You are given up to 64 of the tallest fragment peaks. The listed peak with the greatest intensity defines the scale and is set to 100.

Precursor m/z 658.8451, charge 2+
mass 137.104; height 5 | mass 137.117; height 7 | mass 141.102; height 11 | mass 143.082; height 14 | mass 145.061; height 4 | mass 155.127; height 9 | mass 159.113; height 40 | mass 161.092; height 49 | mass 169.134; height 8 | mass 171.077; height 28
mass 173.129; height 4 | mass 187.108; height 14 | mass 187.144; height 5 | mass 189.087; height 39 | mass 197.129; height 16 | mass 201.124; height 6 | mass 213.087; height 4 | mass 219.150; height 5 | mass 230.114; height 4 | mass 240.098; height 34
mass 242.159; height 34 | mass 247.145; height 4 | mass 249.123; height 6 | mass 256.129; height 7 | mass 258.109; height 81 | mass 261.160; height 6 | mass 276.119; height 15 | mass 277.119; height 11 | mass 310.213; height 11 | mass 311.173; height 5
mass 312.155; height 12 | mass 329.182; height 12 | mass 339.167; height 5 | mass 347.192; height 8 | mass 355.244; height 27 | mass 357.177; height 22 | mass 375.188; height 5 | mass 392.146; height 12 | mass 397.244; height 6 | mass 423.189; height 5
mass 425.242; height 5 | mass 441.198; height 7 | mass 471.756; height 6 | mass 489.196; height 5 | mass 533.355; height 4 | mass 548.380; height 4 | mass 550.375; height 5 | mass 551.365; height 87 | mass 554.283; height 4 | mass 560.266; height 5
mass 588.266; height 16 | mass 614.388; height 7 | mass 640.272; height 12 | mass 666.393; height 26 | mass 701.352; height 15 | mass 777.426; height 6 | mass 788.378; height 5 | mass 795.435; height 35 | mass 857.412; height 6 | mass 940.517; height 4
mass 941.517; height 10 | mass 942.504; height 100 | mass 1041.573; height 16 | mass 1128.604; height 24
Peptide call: TSSVFEDPVISK[+8.0142] (confident, 99%)
Molecular formula: C52[13C]6H93N11[15N]2O21
Calculated monoisotopic mass: 1315.6751 Da
Precursor mass error: +0.4 ppm
Matched intensity: 80%
Backbone bonds with an ion: 9 of 11
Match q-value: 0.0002
Organism: Homo sapiens
Precursor neutral mass: 1315.676 Da
Order taken from the database: T1-S2, P8-V9
Ion assignments: 137.12: y1-H2O, 155.13: y1, 159.11: SV-CO internal, 161.09: a2, 169.13: PV-CO internal, 171.08: b2-H2O, 173.13: IS-CO internal, 187.11: SV internal, 189.09: b2, 197.13: PV internal, 201.12: IS internal, 213.09: DP internal, 219.15: VF-CO internal, 242.16: y2, 247.15: VF internal, 249.12: FE-CO internal, 258.11: b3-H2O, 276.12: b3, 277.12: FE internal, 310.21: PVI internal, 312.16: DPV internal, 347.19: a4, 355.24: y3, 357.18: b4-H2O, 375.19: b4, 392.15: FED internal, 397.24: PVIS internal, 425.24: DPVI internal, 441.20: EDPV internal, 471.76: y8++, 489.20: FEDP internal, 533.36: y5-H2O, 551.37: y5, 666.39: y6, 777.43: y7-H2O, 795.44: y7, 942.50: y8, 1041.57: y9, 1128.60: y10

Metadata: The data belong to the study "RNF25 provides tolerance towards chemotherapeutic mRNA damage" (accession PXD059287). Species: Homo sapiens. Conditions of this sample: strain: HAP1; material: cells; dose: 5 µM; time: 4 hours; extract: diGly (ubiquitin remnant) peptide enrichment. The protease here was trypsin. Precursors were fragmented using HCD; instrument: Q Exactive Plus.